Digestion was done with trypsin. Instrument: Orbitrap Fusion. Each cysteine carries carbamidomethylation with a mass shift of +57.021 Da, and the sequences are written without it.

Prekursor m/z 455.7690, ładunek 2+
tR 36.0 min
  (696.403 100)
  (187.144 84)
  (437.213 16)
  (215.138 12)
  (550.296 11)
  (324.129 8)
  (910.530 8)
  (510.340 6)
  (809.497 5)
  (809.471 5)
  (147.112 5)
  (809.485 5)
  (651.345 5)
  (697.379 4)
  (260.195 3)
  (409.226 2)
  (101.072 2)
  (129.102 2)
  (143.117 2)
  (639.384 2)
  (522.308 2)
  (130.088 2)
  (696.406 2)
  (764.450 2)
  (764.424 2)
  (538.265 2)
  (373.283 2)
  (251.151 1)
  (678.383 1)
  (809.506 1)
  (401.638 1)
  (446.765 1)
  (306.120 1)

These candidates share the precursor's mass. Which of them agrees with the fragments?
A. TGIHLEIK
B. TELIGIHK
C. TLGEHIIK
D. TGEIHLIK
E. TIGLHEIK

C = TLGEHIIK. Matching the b and y ions to the spectrum gives 8 for A, 3 for B, 11 for C, 8 for D and 9 for E.

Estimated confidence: 99%
Peak labels: 696.403 [y6]; 187.144 [a2]; 437.213 [internal LGEH]; 215.138 [b2]; 324.129 [internal GEH]; 910.530 [precursor]; 510.340 [y4]; 147.112 [y1]; 809.485 [y7]; 651.345 [b6]; 260.195 [y2]; 129.102 [y1-H2O]; 639.384 [y5]; 130.088 [y1-NH3]; 764.424 [b7]; 538.265 [b5]; 373.283 [y3]; 251.151 [internal HI]; 678.383 [y6-H2O]; 446.765 [precursor-H2O(2+)]; 306.120 [internal GEH-H2O]